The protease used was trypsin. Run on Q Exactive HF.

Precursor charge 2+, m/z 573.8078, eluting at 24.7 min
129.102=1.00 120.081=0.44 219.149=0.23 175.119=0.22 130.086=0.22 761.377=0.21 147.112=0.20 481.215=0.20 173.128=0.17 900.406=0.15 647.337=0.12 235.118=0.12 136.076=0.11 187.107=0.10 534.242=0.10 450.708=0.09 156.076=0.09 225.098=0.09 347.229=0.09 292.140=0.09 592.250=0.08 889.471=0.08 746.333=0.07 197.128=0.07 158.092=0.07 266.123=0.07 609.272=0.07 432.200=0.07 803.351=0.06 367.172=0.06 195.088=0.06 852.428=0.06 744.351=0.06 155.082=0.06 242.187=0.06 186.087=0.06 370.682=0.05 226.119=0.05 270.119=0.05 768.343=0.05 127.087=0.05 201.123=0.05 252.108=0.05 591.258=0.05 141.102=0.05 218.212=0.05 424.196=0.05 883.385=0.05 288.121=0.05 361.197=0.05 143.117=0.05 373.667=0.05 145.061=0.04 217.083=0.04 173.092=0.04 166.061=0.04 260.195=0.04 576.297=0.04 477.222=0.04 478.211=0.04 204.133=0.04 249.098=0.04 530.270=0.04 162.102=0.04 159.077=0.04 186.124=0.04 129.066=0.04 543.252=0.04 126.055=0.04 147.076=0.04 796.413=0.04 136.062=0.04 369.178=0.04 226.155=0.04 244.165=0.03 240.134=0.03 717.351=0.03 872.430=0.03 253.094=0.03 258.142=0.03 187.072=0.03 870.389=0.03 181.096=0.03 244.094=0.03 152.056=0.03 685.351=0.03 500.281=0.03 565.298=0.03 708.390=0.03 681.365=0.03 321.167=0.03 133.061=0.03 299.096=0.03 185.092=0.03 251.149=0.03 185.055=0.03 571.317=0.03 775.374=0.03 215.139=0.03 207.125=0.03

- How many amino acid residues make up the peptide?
  Residues: 11.

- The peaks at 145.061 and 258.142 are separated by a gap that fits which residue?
  A difference of 113.081 is observed; it matches leucine or isoleucine (L/I), residue mass 113.084.

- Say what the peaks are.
  y(1) (147.112); y(2) (260.195); y(3) (347.229); y(5) (576.297); y(6) (647.337); y(7) (761.377); y(8) (889.471); b(2) (145.061); b(3) (258.142); b(5) (500.281); b(6) (571.317); b(7) (685.351); y(1)-H2O (129.102); y(1)-NH3 (130.086); y(2)-H2O (242.187); y(7)-NH3 (744.351); b(3)-H2O (240.134); b(9)-NH3 (870.389); precursor-NH3++ (565.298)

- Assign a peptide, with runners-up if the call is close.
  SGLKNANDSLK
Estimated confidence: 0.99

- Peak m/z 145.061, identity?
  The ion b(2) accounts for m/z 145.061: the first 2 residues (SG), charge 1+.

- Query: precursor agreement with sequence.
  The m/z should be 573.8093 in theory, so the error is -2.6 ppm.

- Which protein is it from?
  Small ribosomal subunit protein eS1 (rps1, Q4WTM9, Aspergillus fumigatus), residues 52 to 62; it is shared, with other genes numbering 2.